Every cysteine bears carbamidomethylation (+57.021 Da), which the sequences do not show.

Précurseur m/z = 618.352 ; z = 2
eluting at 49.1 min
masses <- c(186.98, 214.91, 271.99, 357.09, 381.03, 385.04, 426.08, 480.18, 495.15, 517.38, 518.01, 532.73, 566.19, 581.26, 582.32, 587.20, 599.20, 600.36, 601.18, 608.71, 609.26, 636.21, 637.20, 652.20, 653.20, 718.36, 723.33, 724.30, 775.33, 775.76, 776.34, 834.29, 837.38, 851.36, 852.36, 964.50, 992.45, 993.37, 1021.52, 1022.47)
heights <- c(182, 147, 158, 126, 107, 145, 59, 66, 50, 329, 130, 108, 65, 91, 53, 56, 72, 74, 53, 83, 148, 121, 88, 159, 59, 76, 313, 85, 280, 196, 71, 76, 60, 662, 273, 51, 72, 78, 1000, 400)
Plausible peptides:
* TIGIQAATVYAK [99%]
Modifications: none | Calculated monoisotopic mass: 1234.6921 Da | Observed mass: 1234.689 Da | Residues whose order the peaks leave open: T1-I2, Y10-K12
Matched peaks: y10 at 1021.52; y8 at 851.36; y10 13C at 1022.47; y7 at 723.33; y8 13C at 852.36; a2 at 186.98; y6 at 652.20; b3 at 271.99; p-H2O++ at 609.26; b2 at 214.91; b4 at 385.04; a4 at 357.09; y3 at 381.03; y5 at 581.26; y7 13C at 724.30; y8-NH3 at 834.29; y4 at 480.18; b6-H2O at 566.19; b9-H2O at 837.38; y6 13C at 653.20; y8++ at 426.08; y9 at 964.50; b5-H2O at 495.15

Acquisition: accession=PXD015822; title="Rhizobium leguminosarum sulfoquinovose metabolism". The sample was sourced from Rhizobium cf. leguminosarum. Recorded for this sample: material: whole cell lysate; treatment: sulfoquinovose. Digestion protease: trypsin. Spectra were recorded on LTQ Orbitrap Elite using CID fragmentation. The fragment scans are low resolution (about ±0.5 m/z).